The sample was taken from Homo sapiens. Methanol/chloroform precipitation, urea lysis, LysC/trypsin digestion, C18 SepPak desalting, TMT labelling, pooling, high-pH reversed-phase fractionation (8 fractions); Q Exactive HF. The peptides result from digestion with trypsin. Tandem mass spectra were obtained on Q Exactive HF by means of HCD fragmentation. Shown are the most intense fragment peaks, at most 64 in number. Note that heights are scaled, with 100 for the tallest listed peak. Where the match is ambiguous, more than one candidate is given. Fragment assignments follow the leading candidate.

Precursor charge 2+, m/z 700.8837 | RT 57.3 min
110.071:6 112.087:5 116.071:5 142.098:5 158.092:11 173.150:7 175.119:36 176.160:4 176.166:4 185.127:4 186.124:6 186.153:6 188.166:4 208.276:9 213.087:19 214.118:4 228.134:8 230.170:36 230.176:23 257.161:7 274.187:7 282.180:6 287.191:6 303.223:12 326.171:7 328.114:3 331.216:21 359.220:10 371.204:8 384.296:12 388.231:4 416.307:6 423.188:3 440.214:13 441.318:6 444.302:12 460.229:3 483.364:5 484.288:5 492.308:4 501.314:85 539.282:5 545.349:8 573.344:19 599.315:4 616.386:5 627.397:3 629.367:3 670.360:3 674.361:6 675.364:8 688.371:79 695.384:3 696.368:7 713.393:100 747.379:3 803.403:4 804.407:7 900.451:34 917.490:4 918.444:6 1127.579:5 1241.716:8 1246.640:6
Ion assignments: y1 (175.119), y2 (274.187), y3 (388.231), y4 (501.314), y6 (713.393), b1 (331.216), b2 (444.302), b3 (573.344), b4 (688.371), b6 (900.451), b8 (1127.579), y1-NH3 (158.092), y2-NH3 (257.161), y3-NH3 (371.204), y4-NH3 (484.288), y5-NH3 (599.315), y6-H2O (695.384), y6-NH3 (696.368), b4-H2O (670.360), a1 (303.223), a2 (416.307), a3 (545.349), internal NV-CO (186.124), internal DP (213.087), internal NV (214.118), internal LN (228.134), internal PDL (326.171), internal DPD (328.114), internal PDLN (440.214), internal PDLNV (539.282), imm. R-NH3 (112.087), intact tag (230.170)
Sequences that fit:
- [+229.1629]-TLEDPDLNVR (secure, 99%)
Modified residues: a TMT 6/10/11-plex tag on the N-terminus
Molecular formula: C57[13C]4H102N15[15N]O21
Calculated mass: 1399.7510 Da
Error: +1.3 ppm
Protein match: Cullin-associated NEDD8-dissociated protein 1 (CAND1, Q86VP6)
Protein's organism: Homo sapiens
Observed mass: 1399.753 Da
Order not fixed by the main ion series: P5-D6